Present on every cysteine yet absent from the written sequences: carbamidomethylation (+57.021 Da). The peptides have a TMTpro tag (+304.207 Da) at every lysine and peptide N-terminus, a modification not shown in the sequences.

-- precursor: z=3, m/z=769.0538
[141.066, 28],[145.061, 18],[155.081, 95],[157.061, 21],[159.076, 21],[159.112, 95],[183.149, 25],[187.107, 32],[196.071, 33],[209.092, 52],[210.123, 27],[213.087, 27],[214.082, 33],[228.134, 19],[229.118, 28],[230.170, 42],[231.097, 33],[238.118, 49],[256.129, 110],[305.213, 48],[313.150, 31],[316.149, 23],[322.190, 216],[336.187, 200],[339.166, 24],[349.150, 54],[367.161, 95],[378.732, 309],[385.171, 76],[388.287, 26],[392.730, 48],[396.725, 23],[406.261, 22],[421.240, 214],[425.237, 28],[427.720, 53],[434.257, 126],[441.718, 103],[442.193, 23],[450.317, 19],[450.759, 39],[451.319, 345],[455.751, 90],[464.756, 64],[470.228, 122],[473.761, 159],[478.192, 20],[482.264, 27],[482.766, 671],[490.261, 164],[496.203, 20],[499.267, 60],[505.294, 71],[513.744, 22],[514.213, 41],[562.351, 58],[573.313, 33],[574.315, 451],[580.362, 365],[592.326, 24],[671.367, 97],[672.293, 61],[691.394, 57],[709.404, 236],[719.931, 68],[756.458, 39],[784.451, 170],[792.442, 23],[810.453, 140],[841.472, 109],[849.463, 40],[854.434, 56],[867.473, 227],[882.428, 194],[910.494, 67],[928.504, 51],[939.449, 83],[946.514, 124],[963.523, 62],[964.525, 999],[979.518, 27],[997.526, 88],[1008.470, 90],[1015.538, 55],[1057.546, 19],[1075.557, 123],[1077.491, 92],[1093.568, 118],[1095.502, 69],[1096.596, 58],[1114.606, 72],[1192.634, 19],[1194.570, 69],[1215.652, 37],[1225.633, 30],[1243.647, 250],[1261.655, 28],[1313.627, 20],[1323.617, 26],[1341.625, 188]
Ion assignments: 451.319 [y(1) +K], 580.362 [y(2) +E], 709.404 [y(3) +E], 810.453 [y(4) +T], 867.473 [y(5) +G], 964.525 [y(6) +P], 482.766 [y(6)++], 1093.568 [y(7) +E], 1192.634 [y(8) +V], 434.257 [b(1) +E], 505.294 [b(2) +A], 672.293 [b(3) +S(+79.97)], 882.428 [b(5) +PL], 939.449 [b(6) +G], 1341.625 [b(10)], 562.351 [y(2)-H2O], 691.394 [y(3)-H2O], 792.442 [y(4)-H2O], 396.725 [y(4)-H2O++], 849.463 [y(5)-H2O], 425.237 [y(5)-H2O++], 946.514 [y(6)-H2O], 473.761 [y(6)-H2O++], 1075.557 [y(7)-H2O], 1261.655 [y(9)-H2O], 574.315 [b(3)-H3PO4], 671.367 [b(4)-H3PO4], 784.451 [b(5)-H3PO4], 841.472 [b(6)-H3PO4], 928.504 [b(7)-H3PO4], 1008.470 [b(7)-H2O], 1015.538 [b(8)-H3PO4], 1095.502 [b(8)-H2O], 1114.606 [b(9)-H3PO4], 1194.570 [b(9)-H2O], 1243.647 [b(10)-H3PO4], 1323.617 [b(10)-H2O], 406.261 [a(1)], 854.434 [a(5)], 1313.627 [a(10)], 141.066 [internal GT-H2O], 145.061 [internal GS], 155.081 [internal PG], 159.076 [internal GT], 159.112 [internal SV-CO], 187.107 [internal SV], 213.087 [internal TE-H2O], 229.118 [internal VE], 231.097 [internal TE], 238.118 [internal PGT-H2O], 256.129 [internal PGT], 316.149 [internal SVE], 385.171 [internal EPGT], 514.213 [internal PGTEE], 305.213 [intact tag]
Rank 1: EAS(+79.97)PLGSSVEPGTEEK (secure, 99%)
Chemical formula: C83[13C]14H160N19[15N]4O38P | Mass error: +0.5 ppm | Matched intensity: 70% | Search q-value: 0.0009 | Measured neutral mass: 2304.140 Da | Residues whose order the peaks leave open: P4-L5

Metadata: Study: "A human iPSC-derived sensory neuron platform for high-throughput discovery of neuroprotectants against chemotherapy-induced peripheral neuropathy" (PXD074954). The sample originates from Homo sapiens. Experimental condition: run type: fraction series; extract: Fe-NTA phosphopeptide enrichment; fraction: 8. Proteolysis: trypsin. Instrument: Orbitrap Ascend, HCD.